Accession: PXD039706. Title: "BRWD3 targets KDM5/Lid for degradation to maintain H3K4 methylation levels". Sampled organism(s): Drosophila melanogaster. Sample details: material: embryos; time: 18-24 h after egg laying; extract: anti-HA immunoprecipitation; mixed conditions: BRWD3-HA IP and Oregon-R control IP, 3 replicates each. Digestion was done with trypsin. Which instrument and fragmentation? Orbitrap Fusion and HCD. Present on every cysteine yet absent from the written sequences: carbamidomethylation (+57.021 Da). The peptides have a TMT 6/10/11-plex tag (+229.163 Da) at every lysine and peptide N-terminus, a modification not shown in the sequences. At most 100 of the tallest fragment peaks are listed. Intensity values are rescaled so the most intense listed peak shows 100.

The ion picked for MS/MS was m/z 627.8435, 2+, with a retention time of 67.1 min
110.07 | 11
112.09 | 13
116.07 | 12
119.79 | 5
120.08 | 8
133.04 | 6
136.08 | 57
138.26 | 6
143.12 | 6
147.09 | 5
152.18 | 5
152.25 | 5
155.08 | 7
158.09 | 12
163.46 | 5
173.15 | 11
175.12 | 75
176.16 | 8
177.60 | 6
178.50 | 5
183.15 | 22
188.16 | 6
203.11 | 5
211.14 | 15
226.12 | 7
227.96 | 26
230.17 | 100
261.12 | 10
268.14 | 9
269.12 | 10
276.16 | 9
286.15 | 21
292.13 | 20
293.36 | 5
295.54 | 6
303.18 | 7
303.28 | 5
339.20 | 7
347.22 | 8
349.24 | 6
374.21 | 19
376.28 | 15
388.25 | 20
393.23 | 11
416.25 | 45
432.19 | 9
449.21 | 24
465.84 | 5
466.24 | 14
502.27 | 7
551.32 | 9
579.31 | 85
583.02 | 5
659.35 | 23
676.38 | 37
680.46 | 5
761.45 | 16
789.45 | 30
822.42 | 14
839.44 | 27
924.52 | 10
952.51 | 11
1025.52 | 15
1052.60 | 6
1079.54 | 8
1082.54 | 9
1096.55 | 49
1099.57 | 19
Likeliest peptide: WYPIYQR
P(correct): 0.99
Mods: only the fixed ones; Chemical formula: C59[13C]4H88N13[15N]O13; Calculated mass: 1253.6760 Da; Precursor error: -2.8 ppm; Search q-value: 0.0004; Order not shown by the fragments: P3-I4
Assigned peaks: 112.09 (immonium R-17) | 136.08 (immonium Y) | 158.09 (y1-17) | 175.12 (y1) | 183.15 (internal PI-28) | 211.14 (internal PI) | 230.17 (intact tag) | 261.12 (internal YP) | 286.15 (y2-17) | 292.13 (internal YQ) | 303.18 (y2) | 374.21 (internal YPI) | 388.25 (a1) | 416.25 (b1) | 449.21 (y3-17) | 466.24 (y3) | 502.27 (internal PIYQ) | 551.32 (a2) | 579.31 (b2) | 659.35 (y5-17) | 761.45 (a4) | 789.45 (b4) | 822.42 (y6-17) | 839.44 (y6) | 924.52 (a5) | 952.51 (b5)